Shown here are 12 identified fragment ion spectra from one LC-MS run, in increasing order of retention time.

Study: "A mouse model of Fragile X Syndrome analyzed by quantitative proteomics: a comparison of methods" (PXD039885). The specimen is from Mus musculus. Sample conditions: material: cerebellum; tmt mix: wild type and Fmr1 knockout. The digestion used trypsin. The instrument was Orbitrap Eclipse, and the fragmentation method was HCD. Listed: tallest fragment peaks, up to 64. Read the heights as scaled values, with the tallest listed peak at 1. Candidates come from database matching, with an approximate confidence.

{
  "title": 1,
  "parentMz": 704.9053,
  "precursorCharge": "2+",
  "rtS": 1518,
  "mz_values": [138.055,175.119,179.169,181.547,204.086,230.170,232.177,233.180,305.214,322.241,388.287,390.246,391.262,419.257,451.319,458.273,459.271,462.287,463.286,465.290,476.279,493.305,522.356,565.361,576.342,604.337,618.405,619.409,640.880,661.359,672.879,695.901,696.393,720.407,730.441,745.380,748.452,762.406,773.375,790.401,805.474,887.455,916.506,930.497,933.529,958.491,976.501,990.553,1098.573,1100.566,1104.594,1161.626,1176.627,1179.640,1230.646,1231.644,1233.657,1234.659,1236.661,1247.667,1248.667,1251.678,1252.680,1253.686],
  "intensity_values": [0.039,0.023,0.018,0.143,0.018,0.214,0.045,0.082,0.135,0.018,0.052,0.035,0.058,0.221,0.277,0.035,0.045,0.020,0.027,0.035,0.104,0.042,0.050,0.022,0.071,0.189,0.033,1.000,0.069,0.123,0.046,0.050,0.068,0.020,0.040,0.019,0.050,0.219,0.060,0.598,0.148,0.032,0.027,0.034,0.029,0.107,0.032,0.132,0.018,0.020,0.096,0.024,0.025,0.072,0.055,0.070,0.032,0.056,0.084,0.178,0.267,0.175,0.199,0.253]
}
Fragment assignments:
451.319	y1+
522.356	y2+
619.409	y3+
748.452	y4+
805.474	y5+
933.529	y6+
990.553	y7+
419.257	b1+
476.279	b2+
604.337	b3+
661.359	b4+
790.401	b5+
887.455	b6+
958.491	b7+
730.441	y4-H2O+
916.506	y6-NH3+
458.273	b2-H2O+
773.375	b5-NH3+
391.262	a1+
576.342	a3+
762.406	a5+
930.497	a7+
695.901	precursor-H2O++
696.393	precursor-NH3++
305.214	cleaved tag
Candidate sequences:
1. (tmtpro)-NGQGEPAK(tmtpro) (confident)
Mods: a TMTpro tag on the N-terminus and a TMTpro tag on K8; Matched intensity: 59%; Protein's organism: Mus musculus; Neutral mass: 1407.796 Da; Order taken from the database: none

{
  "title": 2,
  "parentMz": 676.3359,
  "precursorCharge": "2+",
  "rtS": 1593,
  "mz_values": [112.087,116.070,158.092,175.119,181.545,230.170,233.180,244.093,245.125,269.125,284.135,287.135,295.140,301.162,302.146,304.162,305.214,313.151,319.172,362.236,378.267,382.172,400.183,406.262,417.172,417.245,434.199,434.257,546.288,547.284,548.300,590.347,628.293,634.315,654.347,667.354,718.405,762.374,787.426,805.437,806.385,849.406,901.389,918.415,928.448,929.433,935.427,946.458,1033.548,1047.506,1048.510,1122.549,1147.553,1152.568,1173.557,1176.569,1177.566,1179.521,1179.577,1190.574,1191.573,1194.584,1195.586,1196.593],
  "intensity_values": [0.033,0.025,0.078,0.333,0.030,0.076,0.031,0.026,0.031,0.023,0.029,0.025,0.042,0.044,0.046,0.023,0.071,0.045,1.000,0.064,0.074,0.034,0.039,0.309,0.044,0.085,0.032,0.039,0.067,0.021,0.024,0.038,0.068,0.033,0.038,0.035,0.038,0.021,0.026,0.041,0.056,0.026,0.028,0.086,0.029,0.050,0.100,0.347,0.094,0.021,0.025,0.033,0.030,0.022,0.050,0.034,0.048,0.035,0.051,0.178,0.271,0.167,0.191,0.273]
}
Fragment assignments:
175.119	y1+
304.162	y2+
417.245	y3+
546.288	y4+
918.415	y7+
434.257	b1+
548.300	b2+
806.385	b4+
935.427	b5+
1048.510	b6+
158.092	y1-NH3+
287.135	y2-NH3+
901.389	y7-NH3+
406.262	a1+
112.087	Imm-R-NH3
305.214	cleaved tag
Candidate sequences:
1. (tmtpro)-ENEEELER (confident)
Mods: a TMTpro tag on the N-terminus; Matched intensity: 25%; Protein's organism: Mus musculus; Neutral mass: 1350.657 Da; Order taken from the database: none

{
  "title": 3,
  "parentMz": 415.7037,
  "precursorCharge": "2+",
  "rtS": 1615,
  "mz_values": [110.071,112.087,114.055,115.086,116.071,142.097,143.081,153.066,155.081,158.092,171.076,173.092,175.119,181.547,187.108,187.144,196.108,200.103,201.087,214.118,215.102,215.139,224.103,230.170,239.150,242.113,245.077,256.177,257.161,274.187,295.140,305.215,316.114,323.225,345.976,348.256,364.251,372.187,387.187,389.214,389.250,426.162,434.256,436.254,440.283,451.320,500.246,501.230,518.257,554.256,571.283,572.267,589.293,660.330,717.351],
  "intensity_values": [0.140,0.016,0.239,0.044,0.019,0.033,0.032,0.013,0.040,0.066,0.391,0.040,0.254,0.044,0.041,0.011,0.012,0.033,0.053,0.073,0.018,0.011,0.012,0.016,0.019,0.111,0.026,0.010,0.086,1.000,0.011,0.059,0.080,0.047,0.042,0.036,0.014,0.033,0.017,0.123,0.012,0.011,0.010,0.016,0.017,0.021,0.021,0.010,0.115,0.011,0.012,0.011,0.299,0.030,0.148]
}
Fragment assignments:
175.119	y1+
274.187	y2+
389.214	y3+
518.257	y4+
589.293	y5+
660.330	y6+
717.351	y7+
114.055	b1+
171.076	b2+
242.113	b3+
158.092	y1-NH3+
256.177	y2-H2O+
257.161	y2-NH3+
372.187	y3-NH3+
500.246	y4-H2O+
501.230	y4-NH3+
571.283	y5-H2O+
572.267	y5-NH3+
153.066	b2-H2O+
224.103	b3-H2O+
295.140	b4-H2O+
143.081	a2+
214.118	a3+
173.092	internal AE-CO
187.108	internal DV-CO
200.103	internal GAA
201.087	internal AE
215.102	internal DV
245.077	internal ED
316.114	internal AED
112.087	Imm-R-NH3
Candidate sequences:
1. (ac)-AGAAEDVR (confident)
Mods: acetylation on the N-terminus; Matched intensity: 83%; Protein's organism: Mus musculus; Neutral mass: 829.393 Da; Order taken from the database: none

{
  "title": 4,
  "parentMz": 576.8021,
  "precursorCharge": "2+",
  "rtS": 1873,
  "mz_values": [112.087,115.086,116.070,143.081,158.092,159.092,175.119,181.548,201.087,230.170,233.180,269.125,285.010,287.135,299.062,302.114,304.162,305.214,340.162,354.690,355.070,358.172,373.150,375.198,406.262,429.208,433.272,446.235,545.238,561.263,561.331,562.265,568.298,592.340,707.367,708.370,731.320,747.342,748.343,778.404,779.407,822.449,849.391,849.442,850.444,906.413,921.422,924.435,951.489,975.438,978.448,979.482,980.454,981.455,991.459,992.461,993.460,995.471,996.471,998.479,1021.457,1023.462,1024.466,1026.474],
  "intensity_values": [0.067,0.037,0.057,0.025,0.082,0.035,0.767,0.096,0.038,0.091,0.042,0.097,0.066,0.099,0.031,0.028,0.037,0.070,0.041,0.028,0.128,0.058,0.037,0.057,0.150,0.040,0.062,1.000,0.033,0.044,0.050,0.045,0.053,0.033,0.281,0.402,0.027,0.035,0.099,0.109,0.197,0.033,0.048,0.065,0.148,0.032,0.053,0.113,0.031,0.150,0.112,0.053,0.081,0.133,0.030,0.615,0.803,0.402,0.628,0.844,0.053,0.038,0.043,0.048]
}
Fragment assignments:
175.119	y1+
304.162	y2+
375.198	y3+
446.235	y4+
561.263	y5+
747.342	y6+
406.262	b1+
592.340	b2+
707.367	b3+
778.404	b4+
849.442	b5+
158.092	y1-NH3+
287.135	y2-NH3+
358.172	y3-NH3+
429.208	y4-NH3+
373.150	internal WDA
112.087	Imm-R-NH3
159.092	Imm-W
305.214	cleaved tag
Candidate sequences:
1. (tmtpro)-TWDAAER (confident)
Mods: a TMTpro tag on the N-terminus; Matched intensity: 33%; Protein's organism: Mus musculus; Neutral mass: 1151.590 Da; Order taken from the database: none

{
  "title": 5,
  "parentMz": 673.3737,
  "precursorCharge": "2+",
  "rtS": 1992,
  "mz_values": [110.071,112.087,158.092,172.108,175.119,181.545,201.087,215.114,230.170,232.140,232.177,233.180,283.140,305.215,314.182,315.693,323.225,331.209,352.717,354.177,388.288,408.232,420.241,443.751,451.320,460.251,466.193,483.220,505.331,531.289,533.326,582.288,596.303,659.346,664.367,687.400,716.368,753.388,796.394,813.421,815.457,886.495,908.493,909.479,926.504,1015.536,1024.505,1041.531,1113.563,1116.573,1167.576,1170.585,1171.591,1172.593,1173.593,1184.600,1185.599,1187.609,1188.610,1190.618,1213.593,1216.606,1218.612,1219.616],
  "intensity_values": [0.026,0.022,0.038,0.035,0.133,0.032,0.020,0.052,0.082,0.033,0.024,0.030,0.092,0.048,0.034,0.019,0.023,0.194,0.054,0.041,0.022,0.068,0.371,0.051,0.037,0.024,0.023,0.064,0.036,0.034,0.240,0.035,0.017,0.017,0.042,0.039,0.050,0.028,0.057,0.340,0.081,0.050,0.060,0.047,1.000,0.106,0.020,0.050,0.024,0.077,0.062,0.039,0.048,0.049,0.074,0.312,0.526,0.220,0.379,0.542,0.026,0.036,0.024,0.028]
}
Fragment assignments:
175.119	y1+
232.140	y2+
331.209	y3+
460.251	y4+
531.289	y5+
659.346	y6+
716.368	y7+
813.421	y8+
926.504	y9+
420.241	b1+
533.326	b2+
687.400	b4+
815.457	b5+
886.495	b6+
1015.536	b7+
158.092	y1-NH3+
215.114	y2-NH3+
314.182	y3-NH3+
796.394	y8-NH3+
908.493	y9-H2O+
909.479	y9-NH3+
505.331	a2+
664.367	precursor-H2O++
201.087	internal AE
283.140	internal PGQ
354.177	internal PGQA
483.220	internal PGQAE
582.288	internal PGQAEV
112.087	Imm-R-NH3
305.215	cleaved tag
Candidate sequences:
1. (tmtpro)-DLPGQAEVGR (confident)
Mods: a TMTpro tag on the N-terminus; Matched intensity: 52%; Protein's organism: Mus musculus; Neutral mass: 1344.733 Da; Order taken from the database: none

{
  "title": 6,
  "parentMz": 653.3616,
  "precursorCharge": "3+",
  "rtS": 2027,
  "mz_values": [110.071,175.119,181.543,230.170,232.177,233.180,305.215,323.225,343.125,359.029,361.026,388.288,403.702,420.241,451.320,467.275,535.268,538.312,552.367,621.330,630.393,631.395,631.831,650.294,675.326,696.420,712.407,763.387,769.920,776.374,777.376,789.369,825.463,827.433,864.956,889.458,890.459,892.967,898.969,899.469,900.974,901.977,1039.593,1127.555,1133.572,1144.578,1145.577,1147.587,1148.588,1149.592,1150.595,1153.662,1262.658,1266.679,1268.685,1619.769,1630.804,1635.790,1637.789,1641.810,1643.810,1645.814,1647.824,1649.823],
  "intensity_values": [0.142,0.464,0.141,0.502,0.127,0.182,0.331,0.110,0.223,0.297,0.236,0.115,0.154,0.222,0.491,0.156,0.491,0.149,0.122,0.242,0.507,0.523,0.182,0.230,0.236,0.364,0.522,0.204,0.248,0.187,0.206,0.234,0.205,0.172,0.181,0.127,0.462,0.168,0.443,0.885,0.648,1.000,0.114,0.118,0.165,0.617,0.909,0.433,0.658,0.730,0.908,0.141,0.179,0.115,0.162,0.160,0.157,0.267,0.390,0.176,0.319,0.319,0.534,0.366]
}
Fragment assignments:
451.320	y1+
552.367	y2+
696.420	y4+
825.463	y5+
1039.593	y7+
712.407	y10++
769.920	y11++
420.241	b1+
535.268	b2+
650.294	b3+
403.702	b4++
1262.658	b8+
631.831	b8++
789.369	b4-NH3+
305.215	cleaved tag
Candidate sequences:
1. (tmtpro)-DDDRITLEGSTK(tmtpro) (confident)
Mods: a TMTpro tag on the N-terminus and a TMTpro tag on K12; Matched intensity: 20%; Protein's organism: Mus musculus; Neutral mass: 1957.063 Da; Order taken from the database: T6-L7, G9-S10

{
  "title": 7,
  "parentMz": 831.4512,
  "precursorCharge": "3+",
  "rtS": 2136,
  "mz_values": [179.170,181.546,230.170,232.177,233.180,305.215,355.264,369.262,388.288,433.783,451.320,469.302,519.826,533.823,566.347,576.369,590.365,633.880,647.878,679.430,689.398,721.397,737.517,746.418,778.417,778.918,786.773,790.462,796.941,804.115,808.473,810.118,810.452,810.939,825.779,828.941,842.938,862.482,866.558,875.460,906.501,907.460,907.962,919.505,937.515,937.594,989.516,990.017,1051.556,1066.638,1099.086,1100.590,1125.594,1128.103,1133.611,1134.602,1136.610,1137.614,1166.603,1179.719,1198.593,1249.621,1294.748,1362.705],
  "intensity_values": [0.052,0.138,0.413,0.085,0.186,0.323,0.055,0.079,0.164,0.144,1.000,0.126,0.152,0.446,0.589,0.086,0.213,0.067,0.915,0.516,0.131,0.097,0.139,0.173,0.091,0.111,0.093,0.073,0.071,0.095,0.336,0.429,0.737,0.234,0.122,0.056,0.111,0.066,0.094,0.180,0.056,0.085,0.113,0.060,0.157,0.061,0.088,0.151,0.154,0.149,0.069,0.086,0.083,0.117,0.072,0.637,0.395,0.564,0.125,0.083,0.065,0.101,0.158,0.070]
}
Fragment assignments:
451.320	y1+
566.347	y2+
679.430	y3+
808.473	y4+
937.515	y5+
1051.556	y6+
1198.593	y7+
737.517	b1+
369.262	b1++
866.558	b2+
433.783	b2++
937.594	b3+
469.302	b3++
1066.638	b4+
533.823	b4++
1179.719	b5+
590.365	b5++
1294.748	b6+
647.878	b6++
721.397	b7++
778.417	b8++
842.938	b9++
907.460	b10++
790.462	y4-H2O+
919.505	y5-H2O+
1134.602	y7-CH4SO+
1249.621	y8-CH4SO+
1362.705	y9-CH4SO+
810.118	precursor-CH4SO+++
825.779	precursor-NH3+++
305.215	cleaved tag
778.918	b8++ M+1
810.452	precursor-CH4SO+++ M+1
907.962	b10++ M+1
Candidate sequences:
1. (tmtpro)-K(tmtpro)EAELDM(ox)NEELDK(tmtpro) (confident)
Mods: a TMTpro tag on the N-terminus, a TMTpro tag on K1, oxidation on M7 and a TMTpro tag on K13; Matched intensity: 67%; Protein's organism: Mus musculus; Neutral mass: 2491.332 Da; Order taken from the database: none

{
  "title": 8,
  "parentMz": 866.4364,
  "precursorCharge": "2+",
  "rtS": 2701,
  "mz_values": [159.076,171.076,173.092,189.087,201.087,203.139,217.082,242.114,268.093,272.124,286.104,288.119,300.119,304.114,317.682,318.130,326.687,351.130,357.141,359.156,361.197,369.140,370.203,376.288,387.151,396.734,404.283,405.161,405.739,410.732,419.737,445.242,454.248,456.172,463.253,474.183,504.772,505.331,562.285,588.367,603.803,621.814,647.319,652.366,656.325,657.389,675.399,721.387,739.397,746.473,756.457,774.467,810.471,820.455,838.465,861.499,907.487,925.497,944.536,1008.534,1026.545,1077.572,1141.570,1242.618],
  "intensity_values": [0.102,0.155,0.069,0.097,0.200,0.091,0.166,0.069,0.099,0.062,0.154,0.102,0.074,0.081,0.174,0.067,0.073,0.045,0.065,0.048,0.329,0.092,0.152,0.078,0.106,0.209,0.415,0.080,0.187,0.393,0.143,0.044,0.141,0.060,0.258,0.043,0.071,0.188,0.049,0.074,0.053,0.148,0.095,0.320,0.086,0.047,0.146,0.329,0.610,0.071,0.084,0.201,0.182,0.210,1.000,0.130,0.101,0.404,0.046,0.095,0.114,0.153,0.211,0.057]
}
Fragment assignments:
203.139	y2+
404.283	b1+
505.331	b2+
652.366	b3+
739.397	b4+
838.465	b5+
925.497	b6+
1026.545	b7+
1141.570	b8+
1242.618	b9+
588.367	b3-CH4SO+
675.399	b4-CH4SO+
721.387	b4-H2O+
774.467	b5-CH4SO+
820.455	b5-H2O+
861.499	b6-CH4SO+
907.487	b6-H2O+
1008.534	b7-H2O+
1077.572	b8-CH4SO+
376.288	a1+
810.471	a5+
159.076	internal SA
171.076	internal ST-H2O
173.092	internal AE-CO
189.087	internal ST
201.087	internal AE
217.082	internal TD
272.124	internal AEA
286.104	internal STD-H2O
288.119	internal SAE
300.119	internal TDT-H2O
304.114	internal STD
318.130	internal TDT
359.156	internal SAEA
405.161	internal STDT
Candidate sequences:
1. (tmtpro)-VTM(ox)SVSTDTSAEAL (confident)
Mods: a TMTpro tag on the N-terminus and oxidation on M3; Matched intensity: 66%; Protein's organism: Mus musculus; Neutral mass: 1730.858 Da; Order taken from the database: S10-E12, A13-L14

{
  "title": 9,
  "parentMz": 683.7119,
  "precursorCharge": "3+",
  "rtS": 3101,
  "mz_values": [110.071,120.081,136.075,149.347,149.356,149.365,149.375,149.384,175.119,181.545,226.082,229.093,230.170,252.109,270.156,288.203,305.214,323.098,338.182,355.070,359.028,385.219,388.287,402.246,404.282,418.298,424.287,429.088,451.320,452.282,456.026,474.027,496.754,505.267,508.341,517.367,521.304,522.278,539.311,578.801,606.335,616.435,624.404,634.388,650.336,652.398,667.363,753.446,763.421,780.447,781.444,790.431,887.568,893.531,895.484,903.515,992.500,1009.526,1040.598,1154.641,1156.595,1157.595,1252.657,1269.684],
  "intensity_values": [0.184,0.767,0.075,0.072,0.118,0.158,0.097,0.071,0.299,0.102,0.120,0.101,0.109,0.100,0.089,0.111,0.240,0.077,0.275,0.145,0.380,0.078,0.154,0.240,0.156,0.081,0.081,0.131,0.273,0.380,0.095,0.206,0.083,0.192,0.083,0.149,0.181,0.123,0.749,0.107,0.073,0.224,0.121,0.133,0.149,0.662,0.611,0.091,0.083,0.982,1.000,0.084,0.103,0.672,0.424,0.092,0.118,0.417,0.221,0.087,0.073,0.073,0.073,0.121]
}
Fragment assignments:
175.119	y1+
288.203	y2+
402.246	y3+
270.156	y4++
667.363	y5+
780.447	y6+
893.531	y7+
1040.598	y8+
1154.641	y9+
452.282	b1+
539.311	b2+
652.398	b3+
781.444	b4+
895.484	b5+
1009.526	b6+
1156.595	b7+
1269.684	b8+
385.219	y3-NH3+
522.278	y4-NH3+
650.336	y5-NH3+
521.304	b2-H2O+
634.388	b3-H2O+
992.500	b6-NH3+
1252.657	b8-NH3+
424.287	a1+
624.404	a3+
753.446	a4+
229.093	internal NN
252.109	internal HN
110.071	Imm-H
120.081	Imm-F
305.214	cleaved tag
1157.595	b7+ M+1
Candidate sequences:
1. (tmtpro)-FSLENNFLLQHNIR (confident)
Mods: a TMTpro tag on the N-terminus; Matched intensity: 70%; Protein's organism: Mus musculus; Neutral mass: 2048.114 Da; Order taken from the database: none

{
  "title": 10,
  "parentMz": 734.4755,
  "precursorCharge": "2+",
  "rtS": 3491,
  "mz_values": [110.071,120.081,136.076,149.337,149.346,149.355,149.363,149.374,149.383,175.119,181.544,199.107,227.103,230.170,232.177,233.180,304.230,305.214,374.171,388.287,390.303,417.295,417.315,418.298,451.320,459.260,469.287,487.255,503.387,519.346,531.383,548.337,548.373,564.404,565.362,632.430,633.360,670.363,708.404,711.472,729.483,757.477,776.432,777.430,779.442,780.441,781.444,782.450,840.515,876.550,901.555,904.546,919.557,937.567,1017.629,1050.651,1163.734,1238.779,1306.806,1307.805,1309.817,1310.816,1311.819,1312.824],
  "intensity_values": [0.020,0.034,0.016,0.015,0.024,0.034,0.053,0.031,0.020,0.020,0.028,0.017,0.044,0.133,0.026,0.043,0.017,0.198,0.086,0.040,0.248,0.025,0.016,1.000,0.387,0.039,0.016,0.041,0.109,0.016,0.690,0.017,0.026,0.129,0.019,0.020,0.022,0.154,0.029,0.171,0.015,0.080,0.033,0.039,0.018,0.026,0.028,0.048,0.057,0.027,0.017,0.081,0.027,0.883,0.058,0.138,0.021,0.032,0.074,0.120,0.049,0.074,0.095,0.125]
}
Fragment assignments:
451.320	y1+
564.404	y2+
711.472	y3+
840.515	y4+
937.567	y5+
469.287	y5++
1050.651	y6+
418.298	b1+
531.383	b2+
757.477	b4+
904.546	b5+
1017.629	b6+
919.557	y5-H2O+
390.303	a1+
503.387	a2+
729.483	a4+
876.550	a5+
199.107	internal PE-CO
227.103	internal PE
374.171	internal PEF
487.255	internal IPEF
120.081	Imm-F
305.214	cleaved tag
Candidate sequences:
1. (tmtpro)-LIPEFIK(tmtpro) (confident)
Mods: a TMTpro tag on the N-terminus and a TMTpro tag on K7; Matched intensity: 73%; Protein's organism: Mus musculus; Neutral mass: 1466.936 Da; Order taken from the database: none

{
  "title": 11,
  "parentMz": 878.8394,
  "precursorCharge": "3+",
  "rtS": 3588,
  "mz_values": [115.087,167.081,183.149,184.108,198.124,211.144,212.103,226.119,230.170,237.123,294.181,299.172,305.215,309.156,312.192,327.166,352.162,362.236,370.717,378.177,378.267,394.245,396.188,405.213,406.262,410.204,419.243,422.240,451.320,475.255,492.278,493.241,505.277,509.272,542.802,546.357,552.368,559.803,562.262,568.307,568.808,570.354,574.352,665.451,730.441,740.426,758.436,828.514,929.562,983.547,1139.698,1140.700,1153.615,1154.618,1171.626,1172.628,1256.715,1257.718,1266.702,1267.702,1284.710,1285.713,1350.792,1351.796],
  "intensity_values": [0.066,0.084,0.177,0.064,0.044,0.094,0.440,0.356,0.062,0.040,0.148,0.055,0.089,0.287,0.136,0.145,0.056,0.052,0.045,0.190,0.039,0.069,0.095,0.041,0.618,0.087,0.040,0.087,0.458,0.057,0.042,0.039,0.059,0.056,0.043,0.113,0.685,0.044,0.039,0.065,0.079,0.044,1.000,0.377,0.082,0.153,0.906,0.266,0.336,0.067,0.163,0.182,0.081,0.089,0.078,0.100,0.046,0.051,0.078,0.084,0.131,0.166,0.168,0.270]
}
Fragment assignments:
451.320	y1+
552.368	y2+
665.451	y3+
828.514	y4+
929.562	y5+
1139.698	y7+
570.354	y7++
1350.792	y9+
406.262	b1+
574.352	b3+
758.436	b5+
983.547	b7+
1171.626	b9+
1284.710	b10+
740.426	b5-H2O+
1153.615	b9-H2O+
1266.702	b10-H2O+
378.267	a1+
546.357	a3+
730.441	a5+
1256.715	a10+
183.149	internal LP-CO
184.108	internal PN-CO
198.124	internal PQ-CO
211.144	internal LP
212.103	internal PN
226.119	internal PQ
294.181	internal PIT-H2O
309.156	internal PNP
312.192	internal PIT
327.166	internal PQT
410.204	internal PSPQ
422.240	internal LPNP
475.255	internal PITY
305.215	cleaved tag
1140.700	y7+ M+1
1154.618	b9-H2O+ M+1
1172.628	b9+ M+1
1257.718	a10+ M+1
1267.702	b10-H2O+ M+1
1285.713	b10+ M+1
1351.796	y9+ M+1
Candidate sequences:
1. (tmtpro)-TPAPSPQTSLPNPITYLTK(tmtpro) (confident)
Mods: a TMTpro tag on the N-terminus and a TMTpro tag on K19; Matched intensity: 87%; Protein's organism: Mus musculus; Neutral mass: 2633.496 Da; Order taken from the database: P2-A3, P4-S5, P6-Q7, T8-S9, P11-N12, P13-I14

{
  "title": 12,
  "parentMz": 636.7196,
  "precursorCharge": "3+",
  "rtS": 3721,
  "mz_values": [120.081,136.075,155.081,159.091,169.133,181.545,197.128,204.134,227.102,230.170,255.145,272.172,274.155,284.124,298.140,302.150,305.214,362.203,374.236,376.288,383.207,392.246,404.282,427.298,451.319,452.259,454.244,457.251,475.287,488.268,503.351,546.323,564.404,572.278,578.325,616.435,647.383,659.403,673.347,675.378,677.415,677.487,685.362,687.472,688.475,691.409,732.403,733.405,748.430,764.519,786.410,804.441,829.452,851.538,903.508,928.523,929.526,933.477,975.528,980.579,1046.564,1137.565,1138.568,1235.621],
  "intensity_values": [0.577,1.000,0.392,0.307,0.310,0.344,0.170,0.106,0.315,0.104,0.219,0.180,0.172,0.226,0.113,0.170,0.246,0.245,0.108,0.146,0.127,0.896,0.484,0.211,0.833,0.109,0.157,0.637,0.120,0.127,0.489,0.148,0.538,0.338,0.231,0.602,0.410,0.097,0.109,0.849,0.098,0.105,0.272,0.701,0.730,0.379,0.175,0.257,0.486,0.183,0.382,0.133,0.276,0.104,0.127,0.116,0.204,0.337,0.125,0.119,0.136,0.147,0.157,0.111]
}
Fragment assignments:
451.319	y1+
564.404	y2+
677.487	y3+
764.519	y4+
392.246	b1+
578.325	b2+
691.409	b3+
748.430	b4+
284.124	internal GPE
298.140	internal PEA
454.244	internal WLGP
159.091	Imm-W
305.214	cleaved tag
Candidate sequences:
1. (tmtpro)-SWLGPEAVSLLK(tmtpro) (confident)
Mods: a TMTpro tag on the N-terminus and a TMTpro tag on K12; Matched intensity: 25%; Protein's organism: Mus musculus; Neutral mass: 1907.137 Da; Order taken from the database: P5-V8